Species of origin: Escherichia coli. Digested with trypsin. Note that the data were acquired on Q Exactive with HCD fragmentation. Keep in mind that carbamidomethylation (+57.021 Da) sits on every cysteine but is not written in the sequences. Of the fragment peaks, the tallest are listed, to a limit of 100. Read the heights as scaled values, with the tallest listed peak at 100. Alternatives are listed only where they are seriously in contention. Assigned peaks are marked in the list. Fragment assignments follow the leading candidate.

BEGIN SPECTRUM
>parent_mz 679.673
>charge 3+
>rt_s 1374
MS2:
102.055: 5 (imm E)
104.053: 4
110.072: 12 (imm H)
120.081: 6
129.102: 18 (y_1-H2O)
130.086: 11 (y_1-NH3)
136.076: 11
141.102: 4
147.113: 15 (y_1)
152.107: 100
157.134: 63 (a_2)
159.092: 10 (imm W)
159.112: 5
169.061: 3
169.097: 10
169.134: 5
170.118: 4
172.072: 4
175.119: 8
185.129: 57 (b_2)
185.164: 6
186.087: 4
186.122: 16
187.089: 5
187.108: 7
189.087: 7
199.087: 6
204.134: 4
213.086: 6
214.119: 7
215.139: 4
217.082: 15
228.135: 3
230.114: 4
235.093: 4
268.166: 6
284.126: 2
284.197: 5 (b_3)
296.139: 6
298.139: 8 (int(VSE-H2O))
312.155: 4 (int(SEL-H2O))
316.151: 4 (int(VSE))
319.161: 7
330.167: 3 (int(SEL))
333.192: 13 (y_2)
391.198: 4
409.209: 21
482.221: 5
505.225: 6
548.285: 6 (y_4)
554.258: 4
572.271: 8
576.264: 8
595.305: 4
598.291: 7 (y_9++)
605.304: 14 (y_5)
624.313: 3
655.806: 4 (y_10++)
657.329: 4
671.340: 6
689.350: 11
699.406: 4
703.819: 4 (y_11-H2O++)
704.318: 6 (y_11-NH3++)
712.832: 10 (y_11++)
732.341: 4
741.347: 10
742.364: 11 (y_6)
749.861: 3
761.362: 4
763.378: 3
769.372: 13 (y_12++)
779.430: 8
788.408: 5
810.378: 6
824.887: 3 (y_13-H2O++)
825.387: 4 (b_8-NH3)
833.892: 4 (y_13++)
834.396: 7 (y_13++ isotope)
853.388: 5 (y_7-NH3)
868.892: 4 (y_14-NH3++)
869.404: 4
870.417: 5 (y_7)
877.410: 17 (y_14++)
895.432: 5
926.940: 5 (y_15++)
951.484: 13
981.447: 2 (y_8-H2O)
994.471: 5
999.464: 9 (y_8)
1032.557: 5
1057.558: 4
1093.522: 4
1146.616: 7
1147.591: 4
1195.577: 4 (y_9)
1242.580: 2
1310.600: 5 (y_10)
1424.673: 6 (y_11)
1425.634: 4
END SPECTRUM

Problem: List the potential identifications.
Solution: ALVSELNDK[Crotonyl]EQHGSQWK
How sure: 0.90

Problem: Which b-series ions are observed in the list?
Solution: b2 and b3.

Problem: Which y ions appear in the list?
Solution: y1, y2, y4, y5, y6, y7, y8, y9, y10, y11, y12, y13, y14 and y15.

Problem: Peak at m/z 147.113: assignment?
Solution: That's y_1 at m/z 147.113, in other words the last residue (K), charge 1+.